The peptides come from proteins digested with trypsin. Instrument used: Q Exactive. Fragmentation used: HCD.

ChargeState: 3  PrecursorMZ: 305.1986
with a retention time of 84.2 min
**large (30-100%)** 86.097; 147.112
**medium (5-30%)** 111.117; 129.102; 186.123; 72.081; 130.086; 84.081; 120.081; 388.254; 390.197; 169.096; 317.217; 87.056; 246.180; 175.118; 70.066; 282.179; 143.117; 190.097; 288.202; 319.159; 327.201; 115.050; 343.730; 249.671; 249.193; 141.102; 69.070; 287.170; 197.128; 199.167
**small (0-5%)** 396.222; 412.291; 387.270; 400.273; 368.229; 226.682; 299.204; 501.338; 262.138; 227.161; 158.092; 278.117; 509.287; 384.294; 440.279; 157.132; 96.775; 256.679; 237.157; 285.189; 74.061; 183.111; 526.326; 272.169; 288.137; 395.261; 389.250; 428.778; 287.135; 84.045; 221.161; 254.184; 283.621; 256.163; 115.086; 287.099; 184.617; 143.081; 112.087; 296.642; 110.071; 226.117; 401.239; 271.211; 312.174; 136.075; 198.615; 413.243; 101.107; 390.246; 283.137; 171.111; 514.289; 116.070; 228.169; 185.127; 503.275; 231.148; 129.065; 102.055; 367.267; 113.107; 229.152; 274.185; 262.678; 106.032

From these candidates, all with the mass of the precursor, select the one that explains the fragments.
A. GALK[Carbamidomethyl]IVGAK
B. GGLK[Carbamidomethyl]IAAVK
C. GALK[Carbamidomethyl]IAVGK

The answer is B.

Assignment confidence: very likely
Identified fragments: V immonium (72.081) | y1²⁺ (74.061) | K-NH3 immonium (84.081) | L/I immonium (86.097) | a2 (87.056) | K immonium (101.107) | b2 (115.050) | internal AA-CO (115.086) | y1-H2O (129.102) | y1-NH3 (130.086) | internal AA (143.081) | internal GL-CO (143.117) | y1 (147.112) | internal IA-CO (157.132) | internal GL (171.111) | internal IA (185.127) | b4-NH3²⁺ (198.615) | y2-H2O (228.169) | y2-NH3 (229.152) | y2 (246.180) | internal IAA (256.163) | y3-H2O (299.204) | y3 (317.217) | y6²⁺ (343.730) | y4 (388.254) | b4-NH3 (396.222) | y7²⁺ (400.273) | internal LK[Carbamidomethyl]I (412.291) | y8²⁺ (428.778) | y5 (501.338) | b5 (526.326)